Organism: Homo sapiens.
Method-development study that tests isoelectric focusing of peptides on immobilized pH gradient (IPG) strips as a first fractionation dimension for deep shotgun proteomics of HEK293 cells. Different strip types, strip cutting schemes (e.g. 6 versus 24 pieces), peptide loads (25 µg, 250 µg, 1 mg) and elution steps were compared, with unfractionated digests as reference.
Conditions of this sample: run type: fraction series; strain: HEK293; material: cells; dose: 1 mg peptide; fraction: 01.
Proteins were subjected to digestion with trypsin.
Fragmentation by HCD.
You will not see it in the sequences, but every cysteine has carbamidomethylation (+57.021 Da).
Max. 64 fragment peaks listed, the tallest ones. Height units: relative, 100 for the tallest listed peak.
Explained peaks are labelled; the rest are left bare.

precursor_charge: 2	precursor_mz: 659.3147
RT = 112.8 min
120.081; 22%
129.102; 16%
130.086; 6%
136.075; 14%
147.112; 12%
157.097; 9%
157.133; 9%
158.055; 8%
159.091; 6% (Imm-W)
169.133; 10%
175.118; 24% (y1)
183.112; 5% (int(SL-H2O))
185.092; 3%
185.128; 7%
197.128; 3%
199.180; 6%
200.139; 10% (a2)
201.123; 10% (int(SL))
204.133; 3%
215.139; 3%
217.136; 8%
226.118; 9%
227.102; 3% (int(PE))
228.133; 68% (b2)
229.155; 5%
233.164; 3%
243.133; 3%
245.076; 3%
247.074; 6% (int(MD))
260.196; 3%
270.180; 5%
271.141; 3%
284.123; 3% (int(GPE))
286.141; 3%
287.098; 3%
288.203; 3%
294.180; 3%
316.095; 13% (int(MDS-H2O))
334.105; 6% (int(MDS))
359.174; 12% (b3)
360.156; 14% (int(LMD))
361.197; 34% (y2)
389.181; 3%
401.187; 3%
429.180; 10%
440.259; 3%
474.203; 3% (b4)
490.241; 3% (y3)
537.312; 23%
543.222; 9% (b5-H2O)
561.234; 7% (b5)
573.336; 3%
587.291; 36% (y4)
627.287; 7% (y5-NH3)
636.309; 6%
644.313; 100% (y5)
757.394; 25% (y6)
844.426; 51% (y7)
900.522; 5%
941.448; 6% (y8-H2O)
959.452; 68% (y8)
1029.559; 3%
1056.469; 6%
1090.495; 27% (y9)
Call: [+43.0058]-ALMDSLGPEWR
How sure: 99%
Other possibilities: none
Molecular formula: C57H88N16O18S
Calculated monoisotopic mass: 1316.6183 Da
Precursor mass error: -2.6 ppm
Share of listed intensity explained: 69%
Backbone bonds with an ion: 9 of 10
Organism: Homo sapiens